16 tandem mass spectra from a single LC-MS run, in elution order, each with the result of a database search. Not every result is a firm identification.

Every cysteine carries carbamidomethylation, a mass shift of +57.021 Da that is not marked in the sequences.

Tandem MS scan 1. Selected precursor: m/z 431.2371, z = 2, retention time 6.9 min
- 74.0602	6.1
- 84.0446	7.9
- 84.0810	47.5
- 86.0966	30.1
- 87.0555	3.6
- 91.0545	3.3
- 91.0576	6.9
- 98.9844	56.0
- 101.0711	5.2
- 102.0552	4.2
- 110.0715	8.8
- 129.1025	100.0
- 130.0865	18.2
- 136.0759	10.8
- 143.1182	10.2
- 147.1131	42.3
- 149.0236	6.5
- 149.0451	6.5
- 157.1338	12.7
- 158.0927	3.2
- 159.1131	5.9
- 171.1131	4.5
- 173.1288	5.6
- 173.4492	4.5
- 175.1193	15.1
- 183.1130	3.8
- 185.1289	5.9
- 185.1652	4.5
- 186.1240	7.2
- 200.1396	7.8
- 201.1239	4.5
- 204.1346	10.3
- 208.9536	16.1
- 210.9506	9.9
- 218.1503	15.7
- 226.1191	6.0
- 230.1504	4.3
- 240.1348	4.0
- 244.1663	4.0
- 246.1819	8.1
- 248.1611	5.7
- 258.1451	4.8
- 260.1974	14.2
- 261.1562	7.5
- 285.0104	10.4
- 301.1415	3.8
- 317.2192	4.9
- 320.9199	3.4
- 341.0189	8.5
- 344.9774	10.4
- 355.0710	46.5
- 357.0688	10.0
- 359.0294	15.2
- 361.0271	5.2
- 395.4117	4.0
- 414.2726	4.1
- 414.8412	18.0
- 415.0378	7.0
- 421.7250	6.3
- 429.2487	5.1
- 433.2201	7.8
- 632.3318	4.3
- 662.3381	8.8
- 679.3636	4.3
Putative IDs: none found
Neutral mass: 860.460 Da

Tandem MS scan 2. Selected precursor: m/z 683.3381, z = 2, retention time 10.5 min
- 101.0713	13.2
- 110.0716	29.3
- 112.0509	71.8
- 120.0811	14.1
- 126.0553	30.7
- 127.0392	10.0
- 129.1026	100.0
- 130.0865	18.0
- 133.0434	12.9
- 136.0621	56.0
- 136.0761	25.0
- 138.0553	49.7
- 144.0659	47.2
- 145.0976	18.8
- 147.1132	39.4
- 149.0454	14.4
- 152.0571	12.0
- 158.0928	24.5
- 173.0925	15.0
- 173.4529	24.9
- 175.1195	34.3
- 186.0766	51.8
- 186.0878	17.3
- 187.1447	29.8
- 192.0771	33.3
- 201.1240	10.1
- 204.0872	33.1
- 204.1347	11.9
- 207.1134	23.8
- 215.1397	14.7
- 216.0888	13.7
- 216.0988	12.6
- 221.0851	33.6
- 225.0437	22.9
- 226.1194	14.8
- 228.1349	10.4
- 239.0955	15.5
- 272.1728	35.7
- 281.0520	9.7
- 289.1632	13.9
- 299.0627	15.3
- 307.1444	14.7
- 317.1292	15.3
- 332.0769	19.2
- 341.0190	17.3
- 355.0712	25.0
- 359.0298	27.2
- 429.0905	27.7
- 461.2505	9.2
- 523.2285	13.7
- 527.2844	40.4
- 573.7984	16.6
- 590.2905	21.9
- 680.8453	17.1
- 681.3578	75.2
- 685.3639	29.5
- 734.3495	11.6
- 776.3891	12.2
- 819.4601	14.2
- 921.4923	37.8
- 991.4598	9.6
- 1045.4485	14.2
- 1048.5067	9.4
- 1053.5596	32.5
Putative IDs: {"NAMQPHTNPVTR": 0.60}
Neutral mass: 1364.662 Da
Peaks accounted for: immonium Q 101.07 | immonium H 110.07 | a2 158.09 | y1 175.12 | b2 186.09 | b3 317.13 | y8^2 461.25 | y8 921.49

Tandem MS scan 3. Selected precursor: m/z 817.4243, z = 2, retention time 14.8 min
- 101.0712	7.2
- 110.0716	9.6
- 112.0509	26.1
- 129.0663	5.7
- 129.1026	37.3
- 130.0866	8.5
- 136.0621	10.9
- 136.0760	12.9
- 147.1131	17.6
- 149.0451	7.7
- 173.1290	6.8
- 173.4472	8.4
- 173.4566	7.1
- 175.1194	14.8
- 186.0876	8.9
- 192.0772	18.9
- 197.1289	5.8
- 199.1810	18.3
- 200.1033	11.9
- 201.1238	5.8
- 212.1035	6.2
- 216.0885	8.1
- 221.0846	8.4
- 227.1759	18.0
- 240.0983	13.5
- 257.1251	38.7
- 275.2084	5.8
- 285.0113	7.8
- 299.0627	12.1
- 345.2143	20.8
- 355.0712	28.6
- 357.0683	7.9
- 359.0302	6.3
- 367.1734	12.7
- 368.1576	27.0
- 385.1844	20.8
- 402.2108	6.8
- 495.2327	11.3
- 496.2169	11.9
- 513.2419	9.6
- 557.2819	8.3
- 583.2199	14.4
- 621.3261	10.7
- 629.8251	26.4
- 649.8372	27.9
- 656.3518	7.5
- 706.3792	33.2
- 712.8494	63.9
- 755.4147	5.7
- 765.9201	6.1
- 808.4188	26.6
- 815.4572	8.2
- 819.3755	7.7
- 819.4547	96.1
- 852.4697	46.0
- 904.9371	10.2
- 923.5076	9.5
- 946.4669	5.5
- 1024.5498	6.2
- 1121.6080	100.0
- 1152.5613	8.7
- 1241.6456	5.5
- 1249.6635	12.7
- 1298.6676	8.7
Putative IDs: {"QQQQLRYEQEKR": 0.50}
Neutral mass: 1632.834 Da
Peaks accounted for: a1 101.07 | immonium Y 136.08 | y1 175.12 | b2-NH3 240.10 | b2 257.13 | b3-H2O 367.17 | b3-NH3 368.16 | b3 385.18 | b4-H2O 495.23 | b4-NH3 496.22 | b4 513.24 | parent-H2O^2 808.42 | y8 1121.61 | y9 1249.66

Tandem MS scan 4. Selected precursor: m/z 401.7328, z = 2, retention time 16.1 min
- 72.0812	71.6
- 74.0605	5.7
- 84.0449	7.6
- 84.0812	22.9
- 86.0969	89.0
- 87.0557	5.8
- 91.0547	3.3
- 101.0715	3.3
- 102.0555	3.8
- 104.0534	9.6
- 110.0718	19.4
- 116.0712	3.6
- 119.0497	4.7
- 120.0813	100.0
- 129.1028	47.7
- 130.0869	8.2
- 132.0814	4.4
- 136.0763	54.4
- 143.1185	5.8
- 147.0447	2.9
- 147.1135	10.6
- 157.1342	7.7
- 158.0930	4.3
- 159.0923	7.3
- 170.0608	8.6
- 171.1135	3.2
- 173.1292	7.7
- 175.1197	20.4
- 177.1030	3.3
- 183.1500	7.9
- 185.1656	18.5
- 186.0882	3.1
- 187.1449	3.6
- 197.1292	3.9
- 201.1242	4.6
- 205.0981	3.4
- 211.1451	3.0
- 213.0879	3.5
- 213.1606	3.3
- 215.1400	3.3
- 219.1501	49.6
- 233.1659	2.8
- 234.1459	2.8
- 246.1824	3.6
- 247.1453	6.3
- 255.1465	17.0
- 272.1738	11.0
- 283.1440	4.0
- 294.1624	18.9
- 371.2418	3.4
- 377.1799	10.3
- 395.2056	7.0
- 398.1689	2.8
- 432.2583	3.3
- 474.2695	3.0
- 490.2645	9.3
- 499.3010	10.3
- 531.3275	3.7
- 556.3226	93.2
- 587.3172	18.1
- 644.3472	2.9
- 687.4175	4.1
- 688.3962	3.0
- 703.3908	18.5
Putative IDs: {"VFGGAVPR": 0.90}
Modified residues: none
Calculated mass: 801.4497 Da
Precursor mass error: +1.6 ppm
Neutral mass: 801.451 Da
Peaks accounted for: immonium V 72.08 | immonium F 120.08 | AV-CO internal 143.12 | y1-NH3 158.09 | AV internal 171.11 | y1 175.12 | FG-CO internal 177.10 | GGA internal 186.09 | VP internal 197.13 | FG internal 205.10 | a2 219.15 | b2 247.15 | y2-NH3 255.15 | y2 272.17 | y3 371.24 | y5 499.30 | y6 556.32 | y7 703.39

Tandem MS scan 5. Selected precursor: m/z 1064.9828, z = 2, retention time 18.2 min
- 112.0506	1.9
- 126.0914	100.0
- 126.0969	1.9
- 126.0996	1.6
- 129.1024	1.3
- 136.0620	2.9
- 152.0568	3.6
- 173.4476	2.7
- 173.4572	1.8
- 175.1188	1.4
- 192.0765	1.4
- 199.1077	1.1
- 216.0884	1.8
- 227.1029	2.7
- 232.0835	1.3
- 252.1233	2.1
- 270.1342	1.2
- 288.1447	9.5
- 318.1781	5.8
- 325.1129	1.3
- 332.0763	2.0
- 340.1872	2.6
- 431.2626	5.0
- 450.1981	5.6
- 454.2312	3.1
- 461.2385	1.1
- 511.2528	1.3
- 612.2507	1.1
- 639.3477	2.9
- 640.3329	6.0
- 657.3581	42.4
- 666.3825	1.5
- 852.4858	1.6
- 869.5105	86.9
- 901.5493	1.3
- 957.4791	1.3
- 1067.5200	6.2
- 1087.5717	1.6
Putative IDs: no reliable match
Neutral mass: 2127.951 Da

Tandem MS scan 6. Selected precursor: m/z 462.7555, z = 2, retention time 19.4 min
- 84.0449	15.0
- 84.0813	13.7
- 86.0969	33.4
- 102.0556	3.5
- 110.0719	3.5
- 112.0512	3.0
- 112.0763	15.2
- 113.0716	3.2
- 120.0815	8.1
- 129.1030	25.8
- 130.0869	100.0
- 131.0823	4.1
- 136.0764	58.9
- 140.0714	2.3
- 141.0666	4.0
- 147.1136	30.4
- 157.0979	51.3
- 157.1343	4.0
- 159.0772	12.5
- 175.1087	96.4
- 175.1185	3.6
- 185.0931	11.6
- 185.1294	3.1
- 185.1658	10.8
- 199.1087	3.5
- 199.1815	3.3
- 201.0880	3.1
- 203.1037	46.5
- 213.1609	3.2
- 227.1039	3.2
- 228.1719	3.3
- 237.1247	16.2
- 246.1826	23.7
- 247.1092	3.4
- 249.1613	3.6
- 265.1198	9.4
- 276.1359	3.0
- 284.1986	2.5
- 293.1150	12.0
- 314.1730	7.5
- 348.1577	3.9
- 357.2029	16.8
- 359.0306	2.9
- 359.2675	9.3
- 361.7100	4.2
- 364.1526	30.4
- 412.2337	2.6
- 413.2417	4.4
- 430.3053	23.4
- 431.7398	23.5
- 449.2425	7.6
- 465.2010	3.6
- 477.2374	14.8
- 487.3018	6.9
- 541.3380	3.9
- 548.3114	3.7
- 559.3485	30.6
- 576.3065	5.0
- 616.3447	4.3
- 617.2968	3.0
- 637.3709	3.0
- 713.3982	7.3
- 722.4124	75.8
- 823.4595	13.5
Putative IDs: {"TTYEALVK": 0.99}
Modified residues: none
Calculated mass: 923.4964 Da
Precursor mass error: +0.1 ppm
Neutral mass: 923.496 Da
Peaks accounted for: immonium E-H2O 84.04 | immonium K-NH3 84.08 | immonium L/I 86.10 | immonium E 102.06 | y1-H2O 129.10 | y1-NH3 130.09 | immonium Y 136.08 | y1 147.11 | AL-CO internal 157.13 | a2 175.11 | b2-H2O 185.09 | AL internal 185.13 | LV-CO internal 185.17 | EA internal 201.09 | b2 203.10 | LV internal 213.16 | y2-H2O 228.17 | TY-CO internal 237.12 | y2 246.18 | TY-H2O internal 247.11 | TY internal 265.12 | ALV internal 284.20 | YE internal 293.12 | EAL internal 314.17 | b3-H2O 348.16 | y3 359.27 | y6^2 361.71 | YEA internal 364.15 | y7^2 412.23 | EALV internal 413.24 | y4 430.31 | TYEA internal 465.20 | YEAL internal 477.24 | y5-H2O 541.34 | y5 559.35 | y6 722.41 | y7 823.46

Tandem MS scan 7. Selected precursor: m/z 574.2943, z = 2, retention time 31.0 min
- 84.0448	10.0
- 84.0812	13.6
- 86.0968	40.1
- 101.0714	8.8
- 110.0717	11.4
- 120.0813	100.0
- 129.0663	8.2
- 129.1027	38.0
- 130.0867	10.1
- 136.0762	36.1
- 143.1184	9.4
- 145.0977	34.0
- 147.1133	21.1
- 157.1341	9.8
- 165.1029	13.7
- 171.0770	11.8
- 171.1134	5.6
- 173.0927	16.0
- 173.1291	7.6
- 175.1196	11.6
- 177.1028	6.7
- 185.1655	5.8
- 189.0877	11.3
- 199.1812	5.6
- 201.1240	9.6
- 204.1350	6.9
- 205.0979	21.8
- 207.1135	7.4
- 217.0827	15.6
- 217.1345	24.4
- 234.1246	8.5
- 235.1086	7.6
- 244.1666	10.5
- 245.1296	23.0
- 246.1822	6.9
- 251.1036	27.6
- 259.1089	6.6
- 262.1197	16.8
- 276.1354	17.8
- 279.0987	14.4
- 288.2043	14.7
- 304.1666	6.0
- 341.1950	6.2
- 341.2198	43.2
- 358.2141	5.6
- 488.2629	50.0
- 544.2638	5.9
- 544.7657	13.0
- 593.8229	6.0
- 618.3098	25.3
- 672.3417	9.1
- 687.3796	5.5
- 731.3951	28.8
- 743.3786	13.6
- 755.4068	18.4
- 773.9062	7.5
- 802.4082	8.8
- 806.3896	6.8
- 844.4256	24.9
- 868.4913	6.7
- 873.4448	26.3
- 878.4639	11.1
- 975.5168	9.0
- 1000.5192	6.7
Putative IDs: none found
Neutral mass: 1146.574 Da

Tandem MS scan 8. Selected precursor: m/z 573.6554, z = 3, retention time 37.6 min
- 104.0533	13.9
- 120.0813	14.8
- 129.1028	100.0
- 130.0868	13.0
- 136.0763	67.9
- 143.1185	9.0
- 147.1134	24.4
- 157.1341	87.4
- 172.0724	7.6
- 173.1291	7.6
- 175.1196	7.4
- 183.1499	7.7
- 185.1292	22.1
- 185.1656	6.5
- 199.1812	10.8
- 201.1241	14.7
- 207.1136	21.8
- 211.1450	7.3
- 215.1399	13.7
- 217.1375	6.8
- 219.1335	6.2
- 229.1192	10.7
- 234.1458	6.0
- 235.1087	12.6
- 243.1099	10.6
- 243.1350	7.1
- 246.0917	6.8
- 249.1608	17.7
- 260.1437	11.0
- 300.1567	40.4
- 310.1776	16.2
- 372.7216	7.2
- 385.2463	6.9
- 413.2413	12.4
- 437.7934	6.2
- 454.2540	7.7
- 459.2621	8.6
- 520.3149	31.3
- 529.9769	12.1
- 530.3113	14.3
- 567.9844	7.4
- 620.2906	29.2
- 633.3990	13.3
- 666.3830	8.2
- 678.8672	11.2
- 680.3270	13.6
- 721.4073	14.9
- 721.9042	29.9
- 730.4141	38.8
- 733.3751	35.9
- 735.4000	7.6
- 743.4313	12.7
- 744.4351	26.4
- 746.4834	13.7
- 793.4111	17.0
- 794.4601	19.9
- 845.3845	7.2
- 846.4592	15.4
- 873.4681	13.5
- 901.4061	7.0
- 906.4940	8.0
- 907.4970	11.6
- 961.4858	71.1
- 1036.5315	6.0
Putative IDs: no confident match
Neutral mass: 1717.944 Da
A peptide near this m/z would explain some peaks: AIDLIDEAASK (2+), giving y1 147.11 | b2 185.13 | y2 234.15 | b3 300.16 | b4 413.24 | y6 620.29 | y7 733.38 | y8 846.46 | y9 961.49

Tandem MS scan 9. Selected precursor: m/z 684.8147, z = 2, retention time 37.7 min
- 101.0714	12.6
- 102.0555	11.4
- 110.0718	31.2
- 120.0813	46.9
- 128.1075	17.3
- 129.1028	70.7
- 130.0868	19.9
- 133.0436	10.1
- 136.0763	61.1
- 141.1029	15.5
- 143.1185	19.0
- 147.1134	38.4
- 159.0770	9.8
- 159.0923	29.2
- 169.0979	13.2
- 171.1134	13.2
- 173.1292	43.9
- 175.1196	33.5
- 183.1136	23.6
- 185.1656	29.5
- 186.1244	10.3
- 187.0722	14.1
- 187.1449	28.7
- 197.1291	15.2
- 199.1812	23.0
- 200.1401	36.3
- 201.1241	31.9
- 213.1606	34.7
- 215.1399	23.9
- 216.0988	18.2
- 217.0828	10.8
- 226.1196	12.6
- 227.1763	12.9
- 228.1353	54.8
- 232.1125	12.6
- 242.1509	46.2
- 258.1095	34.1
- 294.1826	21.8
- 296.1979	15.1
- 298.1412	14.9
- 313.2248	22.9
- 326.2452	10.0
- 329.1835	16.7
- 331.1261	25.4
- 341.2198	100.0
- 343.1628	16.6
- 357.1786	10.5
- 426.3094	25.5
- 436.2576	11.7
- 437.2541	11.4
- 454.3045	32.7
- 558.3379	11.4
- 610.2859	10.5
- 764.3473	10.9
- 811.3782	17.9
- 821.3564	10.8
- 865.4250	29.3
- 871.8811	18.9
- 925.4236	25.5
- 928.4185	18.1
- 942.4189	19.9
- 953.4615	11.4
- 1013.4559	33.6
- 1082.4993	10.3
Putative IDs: {"TNDLGCIEFSGR": 0.25}
Neutral mass: 1367.615 Da
Peaks accounted for: immonium E 102.06 | immonium F 120.08 | immonium C(cam) 133.04 | y1 175.12 | b2 216.10 | b3 331.13 | y8 925.42

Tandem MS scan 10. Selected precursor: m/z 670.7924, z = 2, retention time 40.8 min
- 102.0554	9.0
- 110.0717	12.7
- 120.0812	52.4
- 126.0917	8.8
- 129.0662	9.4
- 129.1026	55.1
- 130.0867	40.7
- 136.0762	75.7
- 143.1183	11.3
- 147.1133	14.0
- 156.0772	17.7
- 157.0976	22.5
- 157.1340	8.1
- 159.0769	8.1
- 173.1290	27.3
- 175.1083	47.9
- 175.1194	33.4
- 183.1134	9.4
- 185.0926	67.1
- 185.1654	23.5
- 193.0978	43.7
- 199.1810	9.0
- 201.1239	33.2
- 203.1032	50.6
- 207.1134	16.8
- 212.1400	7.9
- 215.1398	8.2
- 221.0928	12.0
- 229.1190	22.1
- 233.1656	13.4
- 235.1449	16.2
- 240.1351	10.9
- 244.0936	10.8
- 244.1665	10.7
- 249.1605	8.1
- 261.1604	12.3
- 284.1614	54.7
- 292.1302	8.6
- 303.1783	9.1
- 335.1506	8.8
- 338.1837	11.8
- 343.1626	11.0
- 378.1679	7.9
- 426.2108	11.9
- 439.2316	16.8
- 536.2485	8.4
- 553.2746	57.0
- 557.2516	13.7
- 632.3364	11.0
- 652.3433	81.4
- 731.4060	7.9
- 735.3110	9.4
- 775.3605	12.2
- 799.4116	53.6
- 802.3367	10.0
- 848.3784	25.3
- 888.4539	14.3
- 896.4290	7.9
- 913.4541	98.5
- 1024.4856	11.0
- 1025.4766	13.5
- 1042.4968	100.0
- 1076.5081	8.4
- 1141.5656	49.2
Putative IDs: {"ECYLEDLGEGR": 0.50}
Neutral mass: 1339.570 Da
Peaks accounted for: a1 102.06 | immonium Y 136.08 | y1 175.12 | y7 775.36 | y8 888.45

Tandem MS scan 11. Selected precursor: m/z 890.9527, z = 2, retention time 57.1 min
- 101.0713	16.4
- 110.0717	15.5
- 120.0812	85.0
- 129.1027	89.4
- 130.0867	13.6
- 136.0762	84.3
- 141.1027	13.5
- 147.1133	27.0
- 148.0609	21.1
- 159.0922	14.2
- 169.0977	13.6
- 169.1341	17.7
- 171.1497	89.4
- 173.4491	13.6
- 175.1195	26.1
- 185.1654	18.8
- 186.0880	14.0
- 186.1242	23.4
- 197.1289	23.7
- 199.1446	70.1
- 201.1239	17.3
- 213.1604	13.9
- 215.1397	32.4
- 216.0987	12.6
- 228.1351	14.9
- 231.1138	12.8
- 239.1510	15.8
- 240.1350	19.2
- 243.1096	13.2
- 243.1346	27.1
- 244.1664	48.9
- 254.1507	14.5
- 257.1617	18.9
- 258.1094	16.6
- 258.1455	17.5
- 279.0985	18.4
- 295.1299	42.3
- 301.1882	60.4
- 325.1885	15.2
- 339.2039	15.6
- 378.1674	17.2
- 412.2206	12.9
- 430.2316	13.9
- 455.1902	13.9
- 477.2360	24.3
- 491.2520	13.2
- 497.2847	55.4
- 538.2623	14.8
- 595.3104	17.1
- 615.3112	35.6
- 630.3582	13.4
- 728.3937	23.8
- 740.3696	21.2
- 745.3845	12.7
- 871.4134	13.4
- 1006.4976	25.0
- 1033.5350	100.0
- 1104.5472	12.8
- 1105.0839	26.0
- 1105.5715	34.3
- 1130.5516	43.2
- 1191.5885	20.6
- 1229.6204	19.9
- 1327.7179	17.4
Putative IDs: {"VVYDLSSKPPGTIEFE": 0.85}
Modified residues: none
Calculated mass: 1779.8931 Da
Precursor mass error: -1.3 ppm
Neutral mass: 1779.891 Da
Peaks accounted for: immonium F 120.08 | immonium Y 136.08 | y1 148.06 | a2 171.15 | b2 199.14 | y2 295.13 | VYD internal 378.17 | b4 477.24 | VYDL internal 491.25 | PPGTIE internal 595.31 | y11 1191.59

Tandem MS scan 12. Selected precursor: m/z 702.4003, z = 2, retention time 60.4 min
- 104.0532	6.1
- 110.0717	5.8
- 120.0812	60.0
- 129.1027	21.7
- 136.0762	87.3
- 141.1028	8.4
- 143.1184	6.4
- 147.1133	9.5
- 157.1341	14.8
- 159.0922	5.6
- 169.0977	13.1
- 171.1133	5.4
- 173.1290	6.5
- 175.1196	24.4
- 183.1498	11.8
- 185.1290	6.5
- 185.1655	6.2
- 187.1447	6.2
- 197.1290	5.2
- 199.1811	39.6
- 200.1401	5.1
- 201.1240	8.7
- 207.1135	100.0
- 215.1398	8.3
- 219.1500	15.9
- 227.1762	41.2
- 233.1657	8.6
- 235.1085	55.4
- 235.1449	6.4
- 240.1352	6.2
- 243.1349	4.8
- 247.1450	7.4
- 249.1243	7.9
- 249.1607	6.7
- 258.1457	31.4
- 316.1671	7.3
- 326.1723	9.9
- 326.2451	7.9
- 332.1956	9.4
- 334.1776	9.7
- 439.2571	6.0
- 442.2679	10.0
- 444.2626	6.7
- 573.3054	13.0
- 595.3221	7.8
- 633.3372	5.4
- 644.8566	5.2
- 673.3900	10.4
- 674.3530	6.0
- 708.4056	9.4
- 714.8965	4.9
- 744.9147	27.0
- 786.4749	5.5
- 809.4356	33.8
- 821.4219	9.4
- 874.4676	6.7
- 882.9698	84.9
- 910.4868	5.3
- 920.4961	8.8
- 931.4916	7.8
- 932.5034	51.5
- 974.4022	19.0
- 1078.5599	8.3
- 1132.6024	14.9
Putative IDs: no peptide assigned
Neutral mass: 1402.786 Da

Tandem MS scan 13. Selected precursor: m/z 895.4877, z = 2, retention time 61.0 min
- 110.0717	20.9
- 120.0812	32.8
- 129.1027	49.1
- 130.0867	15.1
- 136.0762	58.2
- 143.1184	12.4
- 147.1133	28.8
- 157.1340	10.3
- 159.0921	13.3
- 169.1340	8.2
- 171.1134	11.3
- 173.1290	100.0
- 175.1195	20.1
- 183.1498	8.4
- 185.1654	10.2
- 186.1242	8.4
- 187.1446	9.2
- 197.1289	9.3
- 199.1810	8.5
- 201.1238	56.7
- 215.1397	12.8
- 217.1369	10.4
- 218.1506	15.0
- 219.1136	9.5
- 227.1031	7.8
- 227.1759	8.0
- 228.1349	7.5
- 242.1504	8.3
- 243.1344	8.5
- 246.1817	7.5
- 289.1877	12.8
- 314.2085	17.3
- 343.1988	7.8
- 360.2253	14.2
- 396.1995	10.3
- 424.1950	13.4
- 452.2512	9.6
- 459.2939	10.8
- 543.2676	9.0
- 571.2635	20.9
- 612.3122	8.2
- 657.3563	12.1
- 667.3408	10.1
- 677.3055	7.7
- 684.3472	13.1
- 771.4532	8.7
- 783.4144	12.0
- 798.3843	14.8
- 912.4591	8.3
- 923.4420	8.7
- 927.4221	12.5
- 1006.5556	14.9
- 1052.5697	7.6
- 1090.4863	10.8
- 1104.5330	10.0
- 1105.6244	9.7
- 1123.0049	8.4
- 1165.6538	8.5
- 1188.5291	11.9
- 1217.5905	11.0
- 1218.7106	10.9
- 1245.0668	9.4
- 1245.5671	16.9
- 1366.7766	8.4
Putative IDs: unknown
Neutral mass: 1788.961 Da

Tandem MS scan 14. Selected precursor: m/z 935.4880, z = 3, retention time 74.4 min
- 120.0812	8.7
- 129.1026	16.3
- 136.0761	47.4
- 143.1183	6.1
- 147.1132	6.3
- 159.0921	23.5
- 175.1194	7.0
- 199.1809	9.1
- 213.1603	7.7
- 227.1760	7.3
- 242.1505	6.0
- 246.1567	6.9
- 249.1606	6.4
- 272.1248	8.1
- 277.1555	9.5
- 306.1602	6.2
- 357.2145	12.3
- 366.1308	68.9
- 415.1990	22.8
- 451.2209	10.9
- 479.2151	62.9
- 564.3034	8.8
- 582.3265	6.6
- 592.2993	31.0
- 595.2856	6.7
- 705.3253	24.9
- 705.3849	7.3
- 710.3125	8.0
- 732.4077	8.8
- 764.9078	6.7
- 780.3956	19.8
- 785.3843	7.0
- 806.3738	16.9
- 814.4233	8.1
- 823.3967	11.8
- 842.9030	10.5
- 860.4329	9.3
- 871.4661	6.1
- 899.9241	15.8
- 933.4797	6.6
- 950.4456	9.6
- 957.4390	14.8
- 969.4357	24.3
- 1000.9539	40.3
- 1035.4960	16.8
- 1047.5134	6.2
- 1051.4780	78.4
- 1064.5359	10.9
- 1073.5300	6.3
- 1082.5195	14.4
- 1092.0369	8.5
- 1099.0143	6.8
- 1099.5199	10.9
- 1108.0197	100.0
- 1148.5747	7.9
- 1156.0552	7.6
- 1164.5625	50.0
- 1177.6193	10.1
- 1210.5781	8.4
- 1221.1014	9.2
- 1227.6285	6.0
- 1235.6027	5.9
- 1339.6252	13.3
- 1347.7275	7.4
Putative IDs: {"KLDPSSKEVDMNLGLIQLLDGNYNK": 0.90}
Modified residues: none
Calculated mass: 2803.4426 Da
Precursor mass error: -0.2 ppm
Neutral mass: 2803.442 Da
Peaks accounted for: y1-H2O 129.10 | immonium Y 136.08 | y1 147.11 | b3 357.21 | y5 595.29 | y6 710.31 | y7-NH3 806.37 | b15^2 814.42 | y7 823.40 | y9-NH3 1047.51 | y9 1064.54 | y10 1177.62 | y12 1347.73

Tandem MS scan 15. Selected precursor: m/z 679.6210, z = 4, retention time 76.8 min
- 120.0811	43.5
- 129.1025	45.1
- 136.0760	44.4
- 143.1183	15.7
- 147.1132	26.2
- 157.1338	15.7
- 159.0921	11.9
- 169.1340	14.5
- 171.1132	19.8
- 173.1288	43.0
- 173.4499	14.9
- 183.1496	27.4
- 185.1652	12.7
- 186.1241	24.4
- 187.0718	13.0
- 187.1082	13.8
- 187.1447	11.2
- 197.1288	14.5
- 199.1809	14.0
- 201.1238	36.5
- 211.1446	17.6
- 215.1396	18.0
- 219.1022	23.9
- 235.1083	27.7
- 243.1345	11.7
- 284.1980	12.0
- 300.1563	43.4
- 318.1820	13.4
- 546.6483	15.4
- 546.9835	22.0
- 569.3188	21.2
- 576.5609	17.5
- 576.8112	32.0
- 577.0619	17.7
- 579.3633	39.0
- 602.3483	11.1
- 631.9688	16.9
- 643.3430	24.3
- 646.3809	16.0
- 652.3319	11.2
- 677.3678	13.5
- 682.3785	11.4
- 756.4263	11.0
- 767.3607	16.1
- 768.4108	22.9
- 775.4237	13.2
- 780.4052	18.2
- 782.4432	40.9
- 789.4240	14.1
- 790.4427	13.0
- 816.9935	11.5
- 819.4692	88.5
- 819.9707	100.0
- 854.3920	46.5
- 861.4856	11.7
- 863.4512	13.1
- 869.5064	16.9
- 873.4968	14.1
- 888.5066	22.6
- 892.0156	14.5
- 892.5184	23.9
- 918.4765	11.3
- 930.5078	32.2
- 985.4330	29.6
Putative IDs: {"IGSPVLKLDPDKIVGVVMSDSFDGVK": 0.60}
Neutral mass: 2714.455 Da
Peaks accounted for: immonium F 120.08 | y1-H2O 129.10 | a2 143.12 | y1 147.11 | b2 171.11 | y6 652.33 | y7 767.36 | y8 854.39 | y9 985.43

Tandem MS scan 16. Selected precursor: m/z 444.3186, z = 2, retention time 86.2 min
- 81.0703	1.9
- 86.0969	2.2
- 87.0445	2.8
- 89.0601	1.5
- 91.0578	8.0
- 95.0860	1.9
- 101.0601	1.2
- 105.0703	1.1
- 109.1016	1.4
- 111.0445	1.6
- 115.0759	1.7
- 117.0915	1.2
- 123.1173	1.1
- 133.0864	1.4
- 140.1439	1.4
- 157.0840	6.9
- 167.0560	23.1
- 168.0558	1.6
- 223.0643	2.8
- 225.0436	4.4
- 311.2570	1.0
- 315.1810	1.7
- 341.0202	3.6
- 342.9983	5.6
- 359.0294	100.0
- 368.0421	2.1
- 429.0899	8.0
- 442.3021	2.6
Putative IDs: unassigned
Neutral mass: 886.623 Da

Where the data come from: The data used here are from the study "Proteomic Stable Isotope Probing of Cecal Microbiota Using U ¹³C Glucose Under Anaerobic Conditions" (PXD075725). Recorded for this sample: organism: mouse cecal microbiota; treatment: 100% U-13C glucose labelling; medium: deoxygenated M9 medium with 0.3 g/L sodium thioglycolate; setting: anaerobic incubation. Proteins were cut into peptides with trypsin. The peptide ions were fragmented by HCD; the mass spectrometer was Orbitrap Fusion Lumos.